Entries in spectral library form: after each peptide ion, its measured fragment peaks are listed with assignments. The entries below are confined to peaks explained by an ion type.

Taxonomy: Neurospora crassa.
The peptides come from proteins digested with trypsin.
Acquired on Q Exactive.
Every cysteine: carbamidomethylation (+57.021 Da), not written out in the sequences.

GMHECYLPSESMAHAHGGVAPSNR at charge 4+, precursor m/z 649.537
102.056 | 8 imm(E)
104.054 | 9 imm(M)
110.072 | 95 imm(H)
129.103 | 56 int GV-CO
136.076 | 72 imm(Y)
157.098 | 10 int GV
167.082 | 10 int PS-H2O
175.119 | 49 y1
181.109 | 50 int AH-CO
185.091 | 9 int PS
209.104 | 89 int AH
447.731 | 15 y9^2
456.221 | 8 y4-NH3
473.250 | 47 y4
474.236 | 16 y10-H2O^2
544.283 | 33 y5
551.777 | 11 y11^2
587.295 | 10 y12^2
615.205 | 29 b5
696.333 | 14 y14^2
750.270 | 25 a6
757.396 | 100 y8
778.261 | 44 b6
804.368 | 29 y16^2
852.893 | 43 y17^2
891.342 | 27 b7
894.456 | 79 y9
965.494 | 51 y10
1102.543 | 14 y11
1173.569 | 9 y12
Probability: 99%